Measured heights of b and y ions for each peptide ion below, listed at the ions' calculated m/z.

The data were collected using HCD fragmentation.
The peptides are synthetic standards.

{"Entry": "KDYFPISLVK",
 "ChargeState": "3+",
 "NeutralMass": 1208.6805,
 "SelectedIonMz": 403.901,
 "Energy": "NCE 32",
 "ions": [[147.113, 45, "y1"], [244.129, 46, "b2"], [246.181, 48, "y2"], [328.721, 12, "y6(2+)"], [359.265, 8, "y3"], [407.193, 36, "b3"], [446.297, 87, "y4"], [554.261, 100, "b4"], [559.381, 17, "y5"], [651.314, 15, "b5"], [656.434, 13, "y6"]]}

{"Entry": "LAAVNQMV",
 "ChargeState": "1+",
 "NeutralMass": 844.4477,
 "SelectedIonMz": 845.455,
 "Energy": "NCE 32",
 "ions": [[118.086, 9, "y1"], [185.128, 44, "b2"], [256.166, 100, "b3"], [355.234, 21, "b4"], [469.277, 8, "b5"], [597.336, 16, "b6"]]}

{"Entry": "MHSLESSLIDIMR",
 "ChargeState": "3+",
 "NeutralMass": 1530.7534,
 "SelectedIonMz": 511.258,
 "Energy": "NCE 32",
 "ions": [[175.119, 14, "y1"], [210.125, 1, "y3(2+)"], [269.107, 17, "b2"], [306.159, 10, "y2"], [324.181, 5, "y5(2+)"], [356.139, 6, "b3"], [386.668, 1, "b7(2+)"], [419.243, 37, "y3"], [469.223, 5, "b4"], [534.270, 100, "y4"], [598.265, 15, "b5"], [647.354, 69, "y5"], [685.297, 7, "b6"], [760.439, 11, "y6"], [772.329, 16, "b7"], [847.471, 1, "y7"], [885.413, 10, "b8"], [934.503, 1, "y8"], [1113.525, 2, "b10"]]}

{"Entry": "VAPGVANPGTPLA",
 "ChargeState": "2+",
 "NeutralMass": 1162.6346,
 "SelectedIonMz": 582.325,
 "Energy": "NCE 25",
 "ions": [[171.113, 7, "b2"], [203.139, 5, "y2"], [300.192, 100, "y3"], [325.187, 13, "b4"], [401.239, 4, "y4"], [424.255, 10, "b5"], [495.293, 10, "b6"], [555.314, 66, "y6"], [609.336, 25, "b7"], [669.357, 7, "y7"], [740.394, 3, "y8"], [763.410, 4, "b9"], [864.457, 40, "b10"], [993.536, 6, "y11"]]}

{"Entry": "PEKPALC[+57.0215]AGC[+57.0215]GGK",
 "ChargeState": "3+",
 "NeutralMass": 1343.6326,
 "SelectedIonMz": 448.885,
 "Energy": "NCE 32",
 "ions": [[147.113, 36, "y1"], [204.134, 27, "y2"], [227.103, 21, "b2"], [261.156, 26, "y3"], [318.689, 23, "b6(2+)"], [355.141, 25, "y7(2+)"], [355.198, 18, "b3"], [398.705, 7, "b7(2+)"], [421.186, 19, "y4"], [478.208, 86, "y5"], [495.728, 38, "y10(2+)"], [523.287, 22, "b5"], [549.245, 100, "y6"], [559.776, 25, "y11(2+)"], [636.372, 14, "b6"], [709.276, 90, "y7"], [822.360, 11, "y8"], [893.397, 9, "y9"], [990.450, 35, "y10"]]}

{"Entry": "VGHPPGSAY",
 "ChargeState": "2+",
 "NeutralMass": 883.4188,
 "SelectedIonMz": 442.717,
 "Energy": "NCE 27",
 "ions": [[157.097, 1, "b2"], [182.081, 100, "y1"], [253.118, 22, "y2"], [294.156, 18, "b3"], [316.661, 2, "b7(2+)"], [352.180, 4, "b8(2+)"], [391.209, 6, "b4"], [488.262, 1, "b5"], [494.225, 4, "y5"], [545.283, 7, "b6"], [591.277, 17, "y6"], [632.315, 38, "b7"], [703.352, 79, "b8"], [728.336, 1, "y7"], [785.358, 9, "y8"]]}

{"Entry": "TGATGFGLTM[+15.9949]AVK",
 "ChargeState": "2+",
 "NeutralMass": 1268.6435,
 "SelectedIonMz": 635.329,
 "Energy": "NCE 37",
 "ions": [[147.113, 15, "y1"], [159.076, 100, "b2"], [230.114, 50, "b3"], [246.181, 8, "y2"], [317.218, 13, "y3"], [331.161, 7, "b4"], [388.183, 6, "b5"], [441.741, 3, "y8(2+)"], [464.254, 11, "y4"], [535.251, 1, "b6"], [565.301, 21, "y5"], [592.273, 1, "b7"], [678.385, 8, "y6"], [735.407, 43, "y7"], [882.475, 14, "y8"], [939.497, 23, "y9"], [1040.544, 9, "y10"], [1111.582, 1, "y11"]]}

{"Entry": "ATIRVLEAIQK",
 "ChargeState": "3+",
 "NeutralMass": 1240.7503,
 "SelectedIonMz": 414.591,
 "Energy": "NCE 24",
 "ions": [[147.113, 7, "y1"], [173.092, 12, "b2"], [221.642, 2, "b4(2+)"], [230.150, 1, "y4(2+)"], [271.176, 3, "b5(2+)"], [275.171, 6, "y2"], [327.719, 2, "b6(2+)"], [351.213, 1, "y6(2+)"], [388.255, 6, "y3"], [392.240, 3, "b7(2+)"], [442.277, 4, "b4"], [459.293, 15, "y4"], [478.798, 11, "y8(2+)"], [535.340, 100, "y9(2+)"], [541.346, 10, "b5"], [585.864, 59, "y10(2+)"], [588.335, 19, "y5"], [654.430, 5, "b6"], [701.419, 3, "y6"], [783.472, 4, "b7"], [854.509, 2, "b8"]]}